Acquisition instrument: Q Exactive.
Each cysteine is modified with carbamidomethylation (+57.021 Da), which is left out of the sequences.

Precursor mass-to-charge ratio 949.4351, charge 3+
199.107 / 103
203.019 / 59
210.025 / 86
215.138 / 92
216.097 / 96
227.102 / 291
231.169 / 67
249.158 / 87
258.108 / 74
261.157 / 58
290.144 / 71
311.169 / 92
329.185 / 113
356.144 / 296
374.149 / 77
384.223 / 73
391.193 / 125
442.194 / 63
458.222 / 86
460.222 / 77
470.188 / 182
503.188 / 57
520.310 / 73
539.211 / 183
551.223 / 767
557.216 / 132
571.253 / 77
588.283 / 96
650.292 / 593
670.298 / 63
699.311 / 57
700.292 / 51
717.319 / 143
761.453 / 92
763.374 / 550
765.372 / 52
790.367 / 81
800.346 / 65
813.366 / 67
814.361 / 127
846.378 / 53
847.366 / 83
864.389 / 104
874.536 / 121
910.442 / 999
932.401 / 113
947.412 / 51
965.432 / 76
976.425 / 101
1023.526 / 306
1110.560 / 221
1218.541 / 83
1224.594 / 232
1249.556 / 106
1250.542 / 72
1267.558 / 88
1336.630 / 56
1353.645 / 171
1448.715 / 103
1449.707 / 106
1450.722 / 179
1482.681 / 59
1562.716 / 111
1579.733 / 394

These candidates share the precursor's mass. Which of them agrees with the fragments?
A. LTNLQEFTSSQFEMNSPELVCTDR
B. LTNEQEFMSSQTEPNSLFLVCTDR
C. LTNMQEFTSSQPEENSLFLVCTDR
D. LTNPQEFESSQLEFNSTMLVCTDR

Which one? C, LTNMQEFTSSQPEENSLFLVCTDR. Matches among the b and y ions: 7 for A, 13 for B, 21 for C and 7 for D.

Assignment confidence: 99%
Peak labels:
910.442: y7
551.223: y4
650.292: y5
763.374: y6
1579.733: y13
1023.526: y8
356.144: internal PEE
227.102: internal PE
1224.594: y10
1110.560: y9
470.188: internal PEEN
1353.645: y11
717.319: b6
557.216: internal PEENS
391.193: y3
329.185: b3
1562.716: y13-NH3
1249.556: b11-H2O
864.389: b7
199.107: internal PE-CO
588.283: b5
216.097: internal TN
311.169: b3-H2O
215.138: b2
1267.558: b11
847.366: b7-NH3
790.367: y13²⁺
374.149: internal NMQ
571.253: b5-NH3
460.222: b4
965.432: b8
258.108: internal QE
1250.542: b11-NH3
290.144: y2
442.194: internal SQPE
670.298: internal PEENSL
1482.681: y12
261.157: internal LF
503.188: internal NMQE
699.311: b6-H2O
1336.630: y11-NH3
846.378: b7-H2O
700.292: b6-NH3